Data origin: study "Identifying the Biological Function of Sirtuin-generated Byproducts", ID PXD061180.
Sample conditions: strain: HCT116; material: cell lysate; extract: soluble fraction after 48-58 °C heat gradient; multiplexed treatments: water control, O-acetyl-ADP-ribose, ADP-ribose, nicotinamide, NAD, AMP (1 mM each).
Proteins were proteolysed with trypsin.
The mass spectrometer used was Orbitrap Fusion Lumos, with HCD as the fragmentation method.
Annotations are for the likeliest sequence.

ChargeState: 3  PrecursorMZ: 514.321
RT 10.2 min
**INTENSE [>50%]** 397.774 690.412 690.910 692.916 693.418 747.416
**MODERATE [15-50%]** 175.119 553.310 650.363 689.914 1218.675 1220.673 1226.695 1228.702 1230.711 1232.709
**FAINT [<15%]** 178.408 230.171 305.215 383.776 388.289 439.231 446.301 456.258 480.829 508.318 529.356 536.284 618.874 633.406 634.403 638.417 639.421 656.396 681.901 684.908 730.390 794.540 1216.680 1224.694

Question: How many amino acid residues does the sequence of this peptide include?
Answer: 9 residues long.

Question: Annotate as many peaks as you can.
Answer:
175.119,y1
456.258,y4
553.310,y5
650.363,y6
747.416,y7
794.540,b2
397.774,b2++
446.301,b3++
439.231,y4-NH3
536.284,y5-NH3
730.390,y7-NH3
508.318,prec-H2O+++
305.215,cleaved tag

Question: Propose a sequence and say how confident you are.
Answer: {"(+304.21)-GK(+304.21)PPPPPSR": "99%"}

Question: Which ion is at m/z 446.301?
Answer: You are looking at b3++ at m/z 446.301, which corresponds to the first 3 residues (GKP), charge 2+.

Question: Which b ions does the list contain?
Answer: b2 and b3.